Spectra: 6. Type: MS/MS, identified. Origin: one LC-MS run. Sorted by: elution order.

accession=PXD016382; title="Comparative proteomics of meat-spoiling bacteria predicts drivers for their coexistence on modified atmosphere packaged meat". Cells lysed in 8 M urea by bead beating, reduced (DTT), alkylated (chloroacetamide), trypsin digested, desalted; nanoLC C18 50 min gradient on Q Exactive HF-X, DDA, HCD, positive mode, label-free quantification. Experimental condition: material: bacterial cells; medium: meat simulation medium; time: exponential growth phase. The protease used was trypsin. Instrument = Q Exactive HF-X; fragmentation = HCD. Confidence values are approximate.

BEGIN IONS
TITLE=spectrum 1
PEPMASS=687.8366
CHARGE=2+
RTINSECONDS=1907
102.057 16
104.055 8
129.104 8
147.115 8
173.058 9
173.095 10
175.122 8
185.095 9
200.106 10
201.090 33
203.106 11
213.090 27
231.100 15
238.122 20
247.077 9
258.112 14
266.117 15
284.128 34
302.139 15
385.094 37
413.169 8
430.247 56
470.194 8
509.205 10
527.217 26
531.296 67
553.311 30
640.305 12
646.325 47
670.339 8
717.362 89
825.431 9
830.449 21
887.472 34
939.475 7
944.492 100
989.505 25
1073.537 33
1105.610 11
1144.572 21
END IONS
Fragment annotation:
mz,ion
175.12,y1
430.25,y4
531.30,y5
646.33,y6
717.36,y7
830.45,y8
887.47,y9
944.49,y10
1073.54,y11
1144.57,y12
231.10,b2
302.14,b3
213.09,b2-H2O
284.13,b3-H2O
413.17,b4-H2O
470.19,b5-H2O
527.22,b6-H2O
640.31,b7-H2O
102.06,a1
203.11,a2
173.10,int TA
201.09,int AE
258.11,int AEG
Ranked matches:
1) ETAEGGLADTPTGR 99%
Monoisotopic mass: 1373.6423 Da | Precursor error: +11.9 ppm | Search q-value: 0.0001

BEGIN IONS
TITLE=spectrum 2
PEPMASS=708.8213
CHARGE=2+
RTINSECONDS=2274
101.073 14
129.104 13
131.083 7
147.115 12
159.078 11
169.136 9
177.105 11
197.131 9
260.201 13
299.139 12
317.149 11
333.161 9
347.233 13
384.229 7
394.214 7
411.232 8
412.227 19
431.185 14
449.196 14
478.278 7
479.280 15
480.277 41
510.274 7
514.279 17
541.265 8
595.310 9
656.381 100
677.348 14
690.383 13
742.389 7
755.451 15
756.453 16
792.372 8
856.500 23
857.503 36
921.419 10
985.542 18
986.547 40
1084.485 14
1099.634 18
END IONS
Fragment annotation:
mz,ion
514.28,y5
677.35,y6
792.37,y7
921.42,y8
1084.49,y9
333.16,b3
177.11,a2
101.07,Q immonium
Ranked matches:
1) GFQYEDYPNGAR 90%
Monoisotopic mass: 1415.6106 Da | Precursor error: +12.3 ppm | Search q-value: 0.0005

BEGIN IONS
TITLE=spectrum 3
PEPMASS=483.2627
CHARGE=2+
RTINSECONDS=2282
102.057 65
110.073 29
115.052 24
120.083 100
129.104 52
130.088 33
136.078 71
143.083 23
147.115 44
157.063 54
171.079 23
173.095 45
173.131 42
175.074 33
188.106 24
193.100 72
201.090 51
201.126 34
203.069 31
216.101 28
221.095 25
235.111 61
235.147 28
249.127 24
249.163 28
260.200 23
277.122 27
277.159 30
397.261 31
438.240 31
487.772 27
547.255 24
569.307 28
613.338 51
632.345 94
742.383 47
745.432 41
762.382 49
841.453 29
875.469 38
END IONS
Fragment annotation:
mz,ion
632.35,y5
745.43,y6
221.10,b2
193.10,a2
136.08,Y immonium
Ranked matches:
1) GYISQLER 90%
Monoisotopic mass: 964.4978 Da | Precursor error: +13.5 ppm | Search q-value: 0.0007

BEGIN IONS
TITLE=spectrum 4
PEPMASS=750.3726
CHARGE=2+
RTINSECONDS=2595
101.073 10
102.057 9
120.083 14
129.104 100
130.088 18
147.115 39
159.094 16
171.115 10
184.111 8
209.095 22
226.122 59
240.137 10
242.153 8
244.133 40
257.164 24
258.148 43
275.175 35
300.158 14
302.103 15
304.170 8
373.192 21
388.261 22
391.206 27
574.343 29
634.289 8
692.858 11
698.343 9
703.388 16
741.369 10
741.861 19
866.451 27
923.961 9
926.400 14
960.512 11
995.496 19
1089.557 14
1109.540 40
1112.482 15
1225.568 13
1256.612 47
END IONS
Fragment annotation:
mz,ion
147.12,y1
275.18,y2
388.26,y3
574.34,y4
703.39,y5
866.45,y6
995.50,y7
1109.54,y8
1256.61,y9
692.86,y10 2+
244.13,b2
391.21,b3
634.29,b5
926.40,b7
1112.48,b8
1225.57,b9
129.10,y1-H2O
130.09,y1-NH3
257.16,y2-H2O
258.15,y2-NH3
226.12,b2-H2O
373.19,b3-H2O
741.37,prec-H2O 2+
741.86,prec-NH3 2+
242.15,int IQ
101.07,Q immonium
102.06,E immonium
120.08,F immonium
159.09,W immonium
Ranked matches:
1) DKFNEYEWIQK 99%
Monoisotopic mass: 1498.7092 Da | Precursor error: +14.3 ppm | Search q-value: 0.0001

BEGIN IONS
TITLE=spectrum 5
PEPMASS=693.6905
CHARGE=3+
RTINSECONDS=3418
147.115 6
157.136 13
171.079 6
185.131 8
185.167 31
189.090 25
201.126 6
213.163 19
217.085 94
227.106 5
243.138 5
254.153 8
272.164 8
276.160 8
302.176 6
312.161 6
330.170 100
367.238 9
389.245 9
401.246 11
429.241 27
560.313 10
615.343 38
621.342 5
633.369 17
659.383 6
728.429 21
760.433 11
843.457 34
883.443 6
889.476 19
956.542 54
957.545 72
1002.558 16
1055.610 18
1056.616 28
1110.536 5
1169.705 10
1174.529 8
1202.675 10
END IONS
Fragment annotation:
mz,ion
147.12,y1
276.16,y2
389.25,y3
633.37,y5
189.09,b2
171.08,b2-H2O
Ranked matches:
1) STEYLHSSLADLEPFLEK 90%
Monoisotopic mass: 2078.0208 Da | Precursor error: +13.9 ppm | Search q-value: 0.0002
Probable second peptide in the scan: ALSLLETVGLQDK (2+, m/z 693.91): b2 185.13, b3 272.16, y5 560.31, y6 659.38, b7 728.43, y7 760.43, y8 889.48, y9 1002.56, y11 1202.68

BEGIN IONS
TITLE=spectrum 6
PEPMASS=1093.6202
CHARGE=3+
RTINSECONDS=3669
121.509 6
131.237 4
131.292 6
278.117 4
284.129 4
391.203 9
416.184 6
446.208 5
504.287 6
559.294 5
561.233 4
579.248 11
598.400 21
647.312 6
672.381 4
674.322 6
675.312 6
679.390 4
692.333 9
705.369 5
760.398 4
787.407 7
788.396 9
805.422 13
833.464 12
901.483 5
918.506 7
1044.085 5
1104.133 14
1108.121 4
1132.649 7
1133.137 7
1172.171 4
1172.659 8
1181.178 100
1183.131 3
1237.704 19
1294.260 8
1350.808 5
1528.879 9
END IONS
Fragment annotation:
mz,ion
598.40,y5
1528.88,y13
1104.13,y19 2+
1132.65,y20 2+
1181.18,y21 2+
1237.70,y22 2+
1294.26,y23 2+
1350.81,y24 2+
416.18,b4
579.25,b5
692.33,b6
805.42,b7
918.51,b8
1172.17,y21-H2O 2+
1172.66,y21-NH3 2+
284.13,b3-H2O
561.23,b5-H2O
674.32,b6-H2O
675.31,b6-NH3
787.41,b7-H2O
788.40,b7-NH3
901.48,b8-NH3
278.12,int NY
391.20,int NYL
504.29,int NYLL
679.39,int PPNELK
Ranked matches:
1) DSVNYLLLPGPPNELKPMFLNEAKPLLQK 90%
Monoisotopic mass: 3277.7785 Da | Precursor error: +18.4 ppm | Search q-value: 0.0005